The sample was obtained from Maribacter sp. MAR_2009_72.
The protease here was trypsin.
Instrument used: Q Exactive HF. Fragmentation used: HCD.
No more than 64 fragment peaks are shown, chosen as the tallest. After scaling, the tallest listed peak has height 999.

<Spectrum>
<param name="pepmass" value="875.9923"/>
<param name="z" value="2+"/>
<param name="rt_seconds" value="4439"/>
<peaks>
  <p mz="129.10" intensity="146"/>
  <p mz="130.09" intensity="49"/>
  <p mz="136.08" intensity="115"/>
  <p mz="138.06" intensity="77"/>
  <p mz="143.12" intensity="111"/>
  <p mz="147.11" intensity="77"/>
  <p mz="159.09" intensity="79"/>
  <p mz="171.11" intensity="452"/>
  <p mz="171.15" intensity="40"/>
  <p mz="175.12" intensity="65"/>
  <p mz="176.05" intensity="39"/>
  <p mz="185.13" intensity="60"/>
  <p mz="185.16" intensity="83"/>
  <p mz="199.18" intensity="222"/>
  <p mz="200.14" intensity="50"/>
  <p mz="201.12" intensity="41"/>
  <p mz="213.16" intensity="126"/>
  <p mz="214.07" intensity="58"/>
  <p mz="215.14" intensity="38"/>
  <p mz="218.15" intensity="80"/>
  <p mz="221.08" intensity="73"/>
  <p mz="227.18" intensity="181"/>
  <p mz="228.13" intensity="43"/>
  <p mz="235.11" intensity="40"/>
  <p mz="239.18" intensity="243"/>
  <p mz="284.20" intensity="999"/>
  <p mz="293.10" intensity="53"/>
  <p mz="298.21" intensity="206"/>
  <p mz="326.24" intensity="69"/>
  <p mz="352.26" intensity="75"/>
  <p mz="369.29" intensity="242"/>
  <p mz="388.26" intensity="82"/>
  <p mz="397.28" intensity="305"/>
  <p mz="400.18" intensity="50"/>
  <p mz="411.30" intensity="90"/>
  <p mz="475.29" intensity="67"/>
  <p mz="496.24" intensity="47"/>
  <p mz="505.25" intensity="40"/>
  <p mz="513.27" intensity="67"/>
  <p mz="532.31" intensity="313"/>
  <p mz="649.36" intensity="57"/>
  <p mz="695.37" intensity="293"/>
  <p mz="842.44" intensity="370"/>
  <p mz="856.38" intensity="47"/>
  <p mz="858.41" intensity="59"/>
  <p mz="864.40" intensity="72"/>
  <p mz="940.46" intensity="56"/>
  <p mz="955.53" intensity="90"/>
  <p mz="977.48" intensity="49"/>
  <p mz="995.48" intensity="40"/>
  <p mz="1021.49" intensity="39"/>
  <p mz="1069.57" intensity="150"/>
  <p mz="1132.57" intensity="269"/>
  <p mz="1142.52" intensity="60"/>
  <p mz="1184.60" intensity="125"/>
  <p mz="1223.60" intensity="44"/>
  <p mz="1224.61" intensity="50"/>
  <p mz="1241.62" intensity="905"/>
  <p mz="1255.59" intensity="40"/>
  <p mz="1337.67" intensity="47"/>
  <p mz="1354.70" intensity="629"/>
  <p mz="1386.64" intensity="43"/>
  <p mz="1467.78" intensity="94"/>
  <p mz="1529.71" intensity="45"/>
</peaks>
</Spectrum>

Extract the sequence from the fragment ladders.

With m/z 875.9923 and charge 2+, the precursor has a neutral mass of 1749.970 Da.

Series: y; read from: C-terminus; start: water plus a proton (19.018):
y1 147.11: +128.09 = K
y2 218.15: +71.04 = A
y4 388.26: +170.11 = maybe A + V, or G + L/I; order not shown
y5 475.29: +87.03 = S
y6 532.31: +57.02 = G
y7 695.37: +163.06 = Y
y8 842.44: +147.07 = F
y9 955.53: +113.09 = L/I
y10 1069.57: +114.04 = N
y11 1184.60: +115.03 = D
y12 1241.62: +57.02 = G
y13 1354.70: +113.08 = L/I
y14 1467.78: +113.08 = L/I
From the last y ion to the intact peptide (MH+): 283.20 = residues not identified by this step

b series, read from the N-terminus, beginning at a proton (1.007):
b2 171.11: +170.10 = maybe A + V, or G + L/I; order not shown
b3 284.20: +113.09 = L/I
b4 397.28: +113.08 = L/I

These steps get as far as (170.10 Da)LLLGDNLFYGS(170.11 Da)AK, leaving the gaps open. L = Leu or Ile.

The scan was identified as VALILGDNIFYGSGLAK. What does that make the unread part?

Gap 170.10 -> VA (170.106)
Gap 170.11 -> GL (170.106)
Calculated mass 1749.967 Da; observed 1749.970 Da.

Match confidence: 99%
Assignments: [(284.20, "b3"), (1241.62, "y12"), (1354.70, "y13"), (171.11, "b2"), (842.44, "y8"), (532.31, "y6"), (397.28, "b4"), (695.37, "y7"), (369.29, "a4"), (199.18, "int LI-28"), (298.21, "int ALI"), (227.18, "int LI"), (1069.57, "y10"), (129.10, "y1-18"), (1184.60, "y11"), (136.08, "Imm-Y"), (143.12, "a2"), (1467.78, "y14"), (411.30, "int ALIL"), (955.53, "y9"), (388.26, "y4"), (218.15, "y2"), (147.11, "y1"), (475.29, "y5"), (185.13, "int AL"), (200.14, "y2-18"), (1224.61, "y12-18 isotope"), (400.18, "int LGDN"), (130.09, "y1-17"), (1337.67, "y13-17"), (1223.60, "y12-18"), (228.13, "int NI"), (201.12, "y2-17")]